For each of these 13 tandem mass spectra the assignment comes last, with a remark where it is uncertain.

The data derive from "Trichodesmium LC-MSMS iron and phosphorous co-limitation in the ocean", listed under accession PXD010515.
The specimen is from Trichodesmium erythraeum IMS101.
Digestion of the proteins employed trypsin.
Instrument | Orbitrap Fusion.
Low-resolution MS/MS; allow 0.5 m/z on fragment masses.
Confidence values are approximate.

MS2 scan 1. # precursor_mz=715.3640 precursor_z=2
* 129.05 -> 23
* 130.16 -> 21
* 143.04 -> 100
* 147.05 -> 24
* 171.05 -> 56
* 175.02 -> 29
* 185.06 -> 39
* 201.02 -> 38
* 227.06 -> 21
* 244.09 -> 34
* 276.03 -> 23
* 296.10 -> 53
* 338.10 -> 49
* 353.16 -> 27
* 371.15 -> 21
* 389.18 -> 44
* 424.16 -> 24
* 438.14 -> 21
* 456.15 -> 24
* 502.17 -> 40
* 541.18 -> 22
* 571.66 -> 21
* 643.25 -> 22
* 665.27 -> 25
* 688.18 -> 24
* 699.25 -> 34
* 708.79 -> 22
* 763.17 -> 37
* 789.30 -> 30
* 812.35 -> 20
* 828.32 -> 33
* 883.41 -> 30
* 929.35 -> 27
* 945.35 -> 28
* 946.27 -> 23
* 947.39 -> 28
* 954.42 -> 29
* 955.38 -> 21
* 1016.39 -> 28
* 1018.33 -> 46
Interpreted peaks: 147.05 is y1 +K, 276.03 is y2 +E, 389.18 is y3 +L, 502.17 is y4 +I, 665.27 is y5 +Y, 828.32 is y6 +Y, 929.35 is y7 +T, 1016.39 is y8 +S, 171.05 is b2 +GL, 129.05 is y1-18, 371.15 is y3-18, 456.15 is y7-18^2+, 143.04 is a2
Proposed peptide: GLENSTYYILEK
ID confidence: 99%
Matched intensity: 37%
Source protein: Glycogen debranching enzyme GlgX (Tery_1895, Q114C4)
Measured neutral mass: 1428.713 Da
Order not fixed by the main ion series: G1-L2, E3-N4

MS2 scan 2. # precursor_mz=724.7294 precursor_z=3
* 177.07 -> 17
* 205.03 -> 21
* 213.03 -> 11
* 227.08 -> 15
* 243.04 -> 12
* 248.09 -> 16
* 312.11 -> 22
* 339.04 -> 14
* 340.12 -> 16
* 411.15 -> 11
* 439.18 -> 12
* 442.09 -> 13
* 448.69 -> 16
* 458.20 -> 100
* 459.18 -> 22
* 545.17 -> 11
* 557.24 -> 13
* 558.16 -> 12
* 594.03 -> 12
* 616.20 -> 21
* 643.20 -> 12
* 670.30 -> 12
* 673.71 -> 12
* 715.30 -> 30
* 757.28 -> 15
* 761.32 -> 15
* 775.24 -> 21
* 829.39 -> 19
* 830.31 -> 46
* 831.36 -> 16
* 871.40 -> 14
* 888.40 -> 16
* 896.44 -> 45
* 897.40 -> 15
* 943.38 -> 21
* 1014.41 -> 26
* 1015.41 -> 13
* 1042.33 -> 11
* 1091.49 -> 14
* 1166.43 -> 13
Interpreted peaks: 248.09 is y2 +TK, 458.20 is y4 +PI, 557.24 is y5 +V, 670.30 is y6 +L, 896.44 is y8 +PE, 448.69 is y8^2+, 643.20 is y12^2+, 243.04 is b2 +QN, 775.24 is b7, 888.40 is b8 +L, 339.04 is b3-17, 757.28 is b7-18, 871.40 is b8-17, 459.18 is y4 13C, 897.40 is y8 13C
Proposed peptide: QNLFGSQLLGAM[+15.9949]PELVPITK
ID confidence: 90%
Matched intensity: 44%
Source protein: Putative sensor protein (Tery_4298, Q10WT1)
Measured neutral mass: 2171.166 Da
Order not fixed by the main ion series: Q1-N2, L3-Q7, L9-M12, P13-E14, P17-I18, T19-K20

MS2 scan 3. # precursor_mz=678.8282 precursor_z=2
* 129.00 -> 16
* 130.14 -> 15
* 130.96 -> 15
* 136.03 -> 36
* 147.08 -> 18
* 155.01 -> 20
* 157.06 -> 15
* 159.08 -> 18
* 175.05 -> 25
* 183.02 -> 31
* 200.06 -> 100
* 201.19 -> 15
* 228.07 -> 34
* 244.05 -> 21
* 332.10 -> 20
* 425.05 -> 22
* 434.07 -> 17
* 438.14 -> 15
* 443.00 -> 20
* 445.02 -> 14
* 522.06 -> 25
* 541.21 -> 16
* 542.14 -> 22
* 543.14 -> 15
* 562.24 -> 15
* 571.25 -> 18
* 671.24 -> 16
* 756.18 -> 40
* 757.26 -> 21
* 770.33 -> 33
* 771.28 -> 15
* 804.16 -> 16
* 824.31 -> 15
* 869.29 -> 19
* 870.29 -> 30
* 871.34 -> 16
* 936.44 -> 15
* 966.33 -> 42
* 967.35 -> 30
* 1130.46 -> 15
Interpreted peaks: 147.08 is y1 +K, 425.05 is y3 +FM, 756.18 is y6 +SED, 869.29 is y7 +I, 966.33 is y8 +P, 228.07 is b2 +NI, 129.00 is y1-18, 522.06 is y4-18, 671.24 is b6-17, 200.06 is a2, 136.03 is imm. Y, 757.26 is y6 13C, 967.35 is y8 13C
Proposed peptide: NIYPISEDFMK
ID confidence: 99%
Matched intensity: 45%
Source protein: ParB/Sulfiredoxin domain-containing protein (Tery_0144, Q11A35)
Measured neutral mass: 1355.642 Da
Order not fixed by the main ion series: N1-I2, S6-D8, F9-M10

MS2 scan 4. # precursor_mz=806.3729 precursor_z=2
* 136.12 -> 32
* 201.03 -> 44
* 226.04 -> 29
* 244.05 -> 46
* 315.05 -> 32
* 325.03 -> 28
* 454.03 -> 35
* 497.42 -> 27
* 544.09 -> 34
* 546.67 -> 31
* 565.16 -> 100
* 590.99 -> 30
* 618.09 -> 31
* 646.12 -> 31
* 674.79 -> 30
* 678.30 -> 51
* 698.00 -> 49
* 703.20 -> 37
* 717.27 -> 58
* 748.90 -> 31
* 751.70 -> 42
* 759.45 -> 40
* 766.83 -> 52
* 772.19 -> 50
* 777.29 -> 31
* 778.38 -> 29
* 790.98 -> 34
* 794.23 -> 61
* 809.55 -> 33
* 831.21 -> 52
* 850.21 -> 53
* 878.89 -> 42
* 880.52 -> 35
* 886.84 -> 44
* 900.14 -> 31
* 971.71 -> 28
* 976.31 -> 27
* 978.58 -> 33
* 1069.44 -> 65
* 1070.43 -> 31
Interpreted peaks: 565.16 is y5, 678.30 is y6 +L, 777.29 is y7 +V, 1069.44 is y9 +YE, 325.03 is b3-18, 201.03 is a2, 315.05 is a3, 454.03 is y8^2+ or b4-18, 136.12 is imm. Y, 1070.43 is y9 13C
Proposed peptide: EVNEAYEVLSDSEK
ID confidence: 90%
Matched intensity: 28%
Source protein: Heat shock protein DnaJ-like (Tery_4397, Q10WI9)
Measured neutral mass: 1610.731 Da
Order not fixed by the main ion series: E1-A5, Y6-E7, S10-K14

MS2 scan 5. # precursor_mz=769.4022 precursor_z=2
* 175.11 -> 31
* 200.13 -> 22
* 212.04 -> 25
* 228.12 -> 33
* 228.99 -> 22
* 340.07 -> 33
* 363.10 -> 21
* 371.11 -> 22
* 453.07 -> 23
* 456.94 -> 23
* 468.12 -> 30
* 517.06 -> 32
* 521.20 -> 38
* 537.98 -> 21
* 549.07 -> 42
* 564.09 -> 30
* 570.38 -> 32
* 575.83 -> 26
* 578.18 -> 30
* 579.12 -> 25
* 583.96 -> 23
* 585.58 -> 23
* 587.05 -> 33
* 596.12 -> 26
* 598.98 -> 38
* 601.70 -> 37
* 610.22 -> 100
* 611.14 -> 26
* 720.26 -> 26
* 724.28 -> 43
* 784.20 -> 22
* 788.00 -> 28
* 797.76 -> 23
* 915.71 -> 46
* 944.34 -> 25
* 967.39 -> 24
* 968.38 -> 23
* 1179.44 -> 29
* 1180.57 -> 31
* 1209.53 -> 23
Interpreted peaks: 175.11 is y1 +R, 610.22 is y5, 724.28 is y6 +N, 363.10 is y6^2+, 967.39 is y8 +NE, 1209.53 is y10 +EI, 611.14 is y5 13C
Proposed peptide: SIQEINENPPQIR
ID confidence: 90%
Matched intensity: 22%
Source protein: histidine kinase (Tery_0203, Q119Y2)
Measured neutral mass: 1536.790 Da
Order not fixed by the main ion series: S1-Q3, E4-I5, N6-E7, P9-I12

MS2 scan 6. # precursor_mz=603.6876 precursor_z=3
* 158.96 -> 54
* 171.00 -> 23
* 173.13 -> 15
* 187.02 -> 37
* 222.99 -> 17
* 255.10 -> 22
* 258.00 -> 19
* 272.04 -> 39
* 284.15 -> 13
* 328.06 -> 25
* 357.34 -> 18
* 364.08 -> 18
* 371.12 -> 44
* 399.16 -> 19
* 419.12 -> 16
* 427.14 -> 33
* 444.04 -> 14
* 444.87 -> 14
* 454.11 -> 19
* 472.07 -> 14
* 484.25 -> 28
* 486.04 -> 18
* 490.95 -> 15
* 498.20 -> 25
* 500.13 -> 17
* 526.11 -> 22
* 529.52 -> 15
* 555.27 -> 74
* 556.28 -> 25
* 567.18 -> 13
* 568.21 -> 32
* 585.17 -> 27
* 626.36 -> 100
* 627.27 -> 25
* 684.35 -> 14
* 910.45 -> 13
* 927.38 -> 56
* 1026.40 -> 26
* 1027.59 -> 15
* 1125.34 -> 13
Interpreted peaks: 272.04 is y2 +PR, 371.12 is y3 +V, 484.25 is y4 +L, 555.27 is y5 +A, 626.36 is y6 +A, 927.38 is y9 +DSV, 1026.40 is y10 +V, 187.02 is b2 +SV, 258.00 is b3 +A, 472.07 is b5 +VD, 585.17 is b6 +I, 684.35 is b7 +V, 255.10 is y2-17, 454.11 is b5-18, 567.18 is b6-18, 158.96 is a2, 556.28 is y5 13C, 627.27 is y6 13C, 1027.59 is y10 13C
Proposed peptide: SVAVDIVVVDSVAALVPR
ID confidence: 99%
Matched intensity: 62%
Source protein: Protein RecA (recA, Q111E0)
Measured neutral mass: 1808.041 Da
Order not fixed by the main ion series: S1-V2, V4-D5, D10-V12, P17-R18

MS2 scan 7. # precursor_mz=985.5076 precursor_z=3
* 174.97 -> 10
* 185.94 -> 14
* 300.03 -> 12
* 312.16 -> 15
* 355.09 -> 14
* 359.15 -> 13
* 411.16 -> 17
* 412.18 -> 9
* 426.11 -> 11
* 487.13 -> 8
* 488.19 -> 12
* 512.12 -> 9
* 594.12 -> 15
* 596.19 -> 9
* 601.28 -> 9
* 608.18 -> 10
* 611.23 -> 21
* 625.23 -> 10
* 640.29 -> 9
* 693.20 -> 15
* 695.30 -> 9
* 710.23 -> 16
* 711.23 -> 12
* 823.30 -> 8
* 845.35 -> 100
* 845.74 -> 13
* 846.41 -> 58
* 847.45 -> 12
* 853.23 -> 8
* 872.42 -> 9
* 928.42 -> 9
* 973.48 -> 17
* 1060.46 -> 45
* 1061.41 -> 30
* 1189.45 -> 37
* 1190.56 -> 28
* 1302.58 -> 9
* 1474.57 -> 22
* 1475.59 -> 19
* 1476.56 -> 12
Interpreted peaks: 174.97 is y1 +R, 359.15 is y3 +AI, 488.19 is y4 +E, 601.28 is y5 +L, 845.35 is y7 +PF, 973.48 is y8 +Q, 487.13 is y8^2+, 1060.46 is y9 +S, 1189.45 is y10 +E, 1302.58 is y11 +I, 1474.57 is y13 +GD, 185.94 is b2 +NA, 300.03 is b3 +N, 512.12 is b5 +PD, 611.23 is b6 +V, 710.23 is b7 +V, 823.30 is b8 +I, 594.12 is b6-17, 693.20 is b7-17, 1061.41 is y9 13C, 1190.56 is y10 13C, 1475.59 is y13 13C
Proposed peptide: NANPDVVITEIGGTVGDIESQPFLEAIR
ID confidence: 99%
Matched intensity: 65%
Source protein: CTP synthase (pyrG, Q110M9)
Measured neutral mass: 2953.501 Da
Order not fixed by the main ion series: N1-A2, P4-D5, T9-V15, G16-D17, P22-F23, A26-I27

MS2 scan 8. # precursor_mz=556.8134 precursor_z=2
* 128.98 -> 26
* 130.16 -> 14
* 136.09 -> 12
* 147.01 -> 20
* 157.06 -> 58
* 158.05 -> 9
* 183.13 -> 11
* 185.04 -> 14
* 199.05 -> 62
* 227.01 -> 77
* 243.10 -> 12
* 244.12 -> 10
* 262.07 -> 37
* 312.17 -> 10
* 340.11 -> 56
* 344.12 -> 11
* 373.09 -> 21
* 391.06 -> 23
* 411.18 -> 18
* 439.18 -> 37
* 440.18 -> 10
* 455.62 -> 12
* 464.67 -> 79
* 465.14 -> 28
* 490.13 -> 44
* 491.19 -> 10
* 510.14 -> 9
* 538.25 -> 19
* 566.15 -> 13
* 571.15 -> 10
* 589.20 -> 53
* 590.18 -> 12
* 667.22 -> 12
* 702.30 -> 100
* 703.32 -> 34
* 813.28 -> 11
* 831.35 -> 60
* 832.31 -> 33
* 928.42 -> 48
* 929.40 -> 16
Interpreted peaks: 147.01 is y1 +K, 262.07 is y2 +D, 391.06 is y3 +E, 490.13 is y4 +V, 589.20 is y5 +V, 702.30 is y6 +L, 831.35 is y7 +E, 928.42 is y8 +P, 464.67 is y8^2+, 185.04 is b2 +AL, 411.18 is b4 +PE, 128.98 is y1-18, 373.09 is y3-18, 571.15 is y5-18, 813.28 is y7-18, 455.62 is y8-18^2+, 157.06 is a2, 491.19 is y4 13C, 590.18 is y5 13C, 703.32 is y6 13C, 832.31 is y7 13C, 929.40 is y8 13C
Proposed peptide: ALPELVVEDK
ID confidence: 99%
Matched intensity: 64%
Source protein: Protein translocase subunit SecA (secA, Q10VW7)
Measured neutral mass: 1111.612 Da
Order not fixed by the main ion series: A1-L2

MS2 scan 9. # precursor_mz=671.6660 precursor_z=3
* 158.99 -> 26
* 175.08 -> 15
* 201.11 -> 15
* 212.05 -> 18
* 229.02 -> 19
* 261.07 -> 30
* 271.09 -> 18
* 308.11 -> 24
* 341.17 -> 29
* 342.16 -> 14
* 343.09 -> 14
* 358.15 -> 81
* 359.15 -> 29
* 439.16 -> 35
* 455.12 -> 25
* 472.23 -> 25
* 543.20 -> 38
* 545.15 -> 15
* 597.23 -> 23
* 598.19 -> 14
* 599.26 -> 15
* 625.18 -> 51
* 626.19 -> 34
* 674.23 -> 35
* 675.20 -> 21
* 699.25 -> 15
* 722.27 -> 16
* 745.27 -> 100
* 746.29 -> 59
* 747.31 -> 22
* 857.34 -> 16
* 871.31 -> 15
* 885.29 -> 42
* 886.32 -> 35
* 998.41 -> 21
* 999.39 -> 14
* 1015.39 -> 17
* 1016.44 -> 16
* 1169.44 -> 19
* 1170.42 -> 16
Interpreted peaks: 261.07 is y2 +NK, 358.15 is y3 +P, 472.23 is y4 +N, 543.20 is y5 +A, 674.23 is y6 +M, 745.27 is y7 +A, 1015.39 is y10 +NGV, 308.11 is b3 +LGH, 439.16 is b4 +M, 625.18 is b5 +W, 722.27 is b6 +P, 885.29 is b7 +Y, 998.41 is b8 +I, 1169.44 is b10 +NG, 341.17 is y3-17, 455.12 is y4-17, 597.23 is a5, 857.34 is a7, 158.99 is imm. W, 746.29 is y7 13C, 999.39 is b8 13C, 1170.42 is b10 13C
Proposed peptide: LGHMWPYINGVAMANPNK
ID confidence: 99%
Matched intensity: 68%
Source protein: Transketolase-like (Tery_0721, Q118C1)
Measured neutral mass: 2011.976 Da
Order not fixed by the main ion series: L1-H3, N9-G10, N17-K18

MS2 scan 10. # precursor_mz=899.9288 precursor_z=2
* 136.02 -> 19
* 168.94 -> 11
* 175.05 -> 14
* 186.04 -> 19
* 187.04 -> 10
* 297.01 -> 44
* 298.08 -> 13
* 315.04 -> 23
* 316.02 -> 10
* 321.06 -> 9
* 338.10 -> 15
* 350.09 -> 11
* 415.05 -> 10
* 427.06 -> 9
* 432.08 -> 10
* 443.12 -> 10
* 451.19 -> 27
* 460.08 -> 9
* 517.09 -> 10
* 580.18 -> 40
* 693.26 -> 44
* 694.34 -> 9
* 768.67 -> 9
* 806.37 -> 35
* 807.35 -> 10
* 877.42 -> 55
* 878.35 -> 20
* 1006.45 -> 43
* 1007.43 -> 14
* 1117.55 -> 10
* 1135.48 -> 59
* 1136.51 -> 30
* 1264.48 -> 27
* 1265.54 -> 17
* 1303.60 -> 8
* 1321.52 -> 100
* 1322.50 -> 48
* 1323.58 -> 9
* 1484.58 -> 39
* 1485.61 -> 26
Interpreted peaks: 175.05 is y1 +R, 338.10 is y2 +Y, 451.19 is y3 +L, 580.18 is y4 +E, 693.26 is y5 +L, 806.37 is y6 +L, 877.42 is y7 +A, 1006.45 is y8 +E, 1135.48 is y9 +E, 1264.48 is y10 +E, 1321.52 is y11 +G, 1484.58 is y12 +Y, 315.04 is b3 +EGQ, 321.06 is y2-17, 1117.55 is y9-18, 1303.60 is y11-18, 168.94 is b2-18, 297.01 is b3-18, 460.08 is b4-18, 517.09 is b5-18, 136.02 is imm. Y, 694.34 is y5 13C, 807.35 is y6 13C, 878.35 is y7 13C, 1007.43 is y8 13C, 1136.51 is y9 13C, 1265.54 is y10 13C, 1322.50 is y11 13C, 1485.61 is y12 13C
Proposed peptide: EGQYGEEEALLELYR
ID confidence: 99%
Matched intensity: 87%
Source protein: DNA-directed RNA polymerase subunit beta (rpoB, Q110H1)
Measured neutral mass: 1797.843 Da
Order not fixed by the main ion series: E1-Q3

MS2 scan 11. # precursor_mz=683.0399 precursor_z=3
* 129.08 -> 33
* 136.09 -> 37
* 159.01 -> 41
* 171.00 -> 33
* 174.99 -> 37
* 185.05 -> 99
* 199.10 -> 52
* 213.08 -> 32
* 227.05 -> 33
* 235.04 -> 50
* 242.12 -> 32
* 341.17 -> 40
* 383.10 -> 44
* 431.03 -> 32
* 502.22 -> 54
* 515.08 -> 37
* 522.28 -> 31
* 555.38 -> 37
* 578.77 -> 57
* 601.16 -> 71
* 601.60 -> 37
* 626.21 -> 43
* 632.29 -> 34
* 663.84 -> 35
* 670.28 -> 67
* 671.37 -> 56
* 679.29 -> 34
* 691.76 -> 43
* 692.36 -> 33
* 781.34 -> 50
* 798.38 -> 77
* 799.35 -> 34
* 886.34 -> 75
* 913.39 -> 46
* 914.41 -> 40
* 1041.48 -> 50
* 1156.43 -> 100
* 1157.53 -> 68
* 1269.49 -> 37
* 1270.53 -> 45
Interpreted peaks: 174.99 is y1 +R, 670.28 is y5, 798.38 is y6 +Q, 913.39 is y7 +D, 1041.48 is y8 +K, 1156.43 is y9 +D, 578.77 is y9^2+, 1269.49 is y10 +I, 691.76 is y11^2+ +L, 213.08 is b2 +LV, 185.05 is a2, 159.01 is imm. W, 799.35 is y6 13C, 1157.53 is y9 13C
Proposed peptide: LVSM[+15.9949]AFLIDKDQPVIWR
ID confidence: 99%
Matched intensity: 42%
Source protein: Iron-sulfur cluster carrier protein (Tery_1165, Q116P8)
Measured neutral mass: 2046.098 Da
Order not fixed by the main ion series: L1-V2, S3-F6, P13-W16

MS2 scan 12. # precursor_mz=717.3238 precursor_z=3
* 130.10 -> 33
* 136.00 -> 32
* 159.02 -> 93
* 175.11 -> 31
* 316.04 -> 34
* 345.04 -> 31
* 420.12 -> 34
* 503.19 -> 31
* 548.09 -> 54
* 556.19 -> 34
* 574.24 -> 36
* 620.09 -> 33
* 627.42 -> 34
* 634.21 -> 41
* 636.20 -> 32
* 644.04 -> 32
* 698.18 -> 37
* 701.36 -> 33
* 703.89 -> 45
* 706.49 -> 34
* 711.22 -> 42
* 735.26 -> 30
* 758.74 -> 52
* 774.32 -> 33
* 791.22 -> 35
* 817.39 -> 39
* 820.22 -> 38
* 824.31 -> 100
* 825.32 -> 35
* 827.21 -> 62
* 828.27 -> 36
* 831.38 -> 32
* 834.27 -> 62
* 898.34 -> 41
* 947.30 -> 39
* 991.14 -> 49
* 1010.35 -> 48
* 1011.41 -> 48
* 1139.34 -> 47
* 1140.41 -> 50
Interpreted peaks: 420.12 is y4, 698.18 is y6 +MM[+15.9949], 827.21 is y7 +E, 898.34 is y8 +A, 1140.41 is y10 +EL, 548.09 is b4, 711.22 is b5 +Y, 824.31 is b6 +L, 1010.35 is b7 +W, 1139.34 is b8 +E, 136.00 is imm. Y, 159.02 is imm. W, 825.32 is b6 13C, 828.27 is y7 13C
Proposed peptide: FREDYLWELAEMM[+15.9949]SGEK
ID confidence: 60%
Runners-up: FREDYLWELAEM[+15.9949]MSGEK - 40%
Localization is not certain.
Source protein: Arsenite-activated ATPase ArsA (Tery_2327, Q112M5)
Measured neutral mass: 2148.950 Da

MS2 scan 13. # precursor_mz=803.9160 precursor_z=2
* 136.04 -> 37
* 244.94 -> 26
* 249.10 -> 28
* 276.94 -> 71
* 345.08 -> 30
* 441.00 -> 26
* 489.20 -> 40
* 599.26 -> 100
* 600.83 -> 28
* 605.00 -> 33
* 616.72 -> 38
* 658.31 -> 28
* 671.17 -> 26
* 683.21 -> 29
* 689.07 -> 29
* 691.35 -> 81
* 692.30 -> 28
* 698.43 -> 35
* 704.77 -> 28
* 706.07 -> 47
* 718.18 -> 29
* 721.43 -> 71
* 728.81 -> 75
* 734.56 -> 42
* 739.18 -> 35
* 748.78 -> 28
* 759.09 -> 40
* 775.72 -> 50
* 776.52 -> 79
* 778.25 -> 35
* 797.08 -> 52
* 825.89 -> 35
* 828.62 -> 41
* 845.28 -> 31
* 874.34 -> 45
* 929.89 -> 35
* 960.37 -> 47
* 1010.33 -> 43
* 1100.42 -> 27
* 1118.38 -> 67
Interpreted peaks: 960.37 is y8, 1118.38 is y10 +GT, 616.72 is y11^2+ +L, 276.94 is b2 +LY, 249.10 is a2, 489.20 is y4 or b4, 1100.42 is b10-18 or y10-18, 136.04 is imm. Y
Proposed peptide: LYVLGTPC[+57.0215]VDNVTR
ID confidence: 90%
Matched intensity: 21%
Source protein: Coenzyme F420 hydrogenase/dehydrogenase beta subunit-like (Tery_0742, Q118A1)
Measured neutral mass: 1605.817 Da
Order not fixed by the main ion series: L1-Y2, G5-T6, P7-R14